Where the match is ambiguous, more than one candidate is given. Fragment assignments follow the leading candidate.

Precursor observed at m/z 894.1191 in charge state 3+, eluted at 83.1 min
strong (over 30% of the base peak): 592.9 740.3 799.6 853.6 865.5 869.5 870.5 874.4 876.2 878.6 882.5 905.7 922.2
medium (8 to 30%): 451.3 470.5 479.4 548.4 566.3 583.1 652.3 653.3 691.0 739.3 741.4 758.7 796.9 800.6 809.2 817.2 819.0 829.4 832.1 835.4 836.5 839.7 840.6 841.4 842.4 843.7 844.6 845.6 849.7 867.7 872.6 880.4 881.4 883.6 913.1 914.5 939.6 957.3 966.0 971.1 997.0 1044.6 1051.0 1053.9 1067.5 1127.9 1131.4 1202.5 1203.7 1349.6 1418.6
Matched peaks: y1 451.3, y2 566.3, b9-H2O++ 592.9, b3 652.3, y3 653.3, y10-H3PO4++ 691.0, y4 740.3, y4 iso1 741.4, b11++ or b12-H3PO4++ 758.7, y12++ 819.0, y5 or y13-H2O++ 853.6, b14-H3PO4++ 865.5, b14++ 914.5, b15-H3PO4++ 922.2, b15++ 971.1, b7 1044.6, y7 1067.5, b9 1202.5, b10 1349.6, b11-H3PO4 1418.6
Potential peptides:
- (+304.21)-SPYFSASSAFS(+79.97)PTILSSDK(+304.21) (firm, 98%)
Monoisotopic mass: 2679.3330 Da
Error: +0.9 ppm
Explained intensity: 38%
Backbone bonds with an ion: 10 of 18
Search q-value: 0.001
Protein: Kinesin-like protein KIF21A (Kif21a, Q9QXL2)
Location: 514-532
Precursor neutral mass: 2679.335 Da
Cleavage: one end was not made by the enzyme
Residues the ladder does not order: S1-Y3, F4-S7, S8-A9, S11-P12, T13-I14

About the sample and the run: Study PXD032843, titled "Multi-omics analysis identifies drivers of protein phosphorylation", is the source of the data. The sample originates from Mus musculus. Sample conditions: strain: Collaborative Cross strains (mixed in multiplex); material: kidney; treatment: fasted 6 hours; extract: Fe-NTA phosphopeptide enrichment; multiplexed samples: male and female mice of 58 Collaborative Cross strains plus pooled reference. The protease here was Lys-C. Fragmentation by CID. Fragment masses are of low resolution, good to about 0.5 m/z.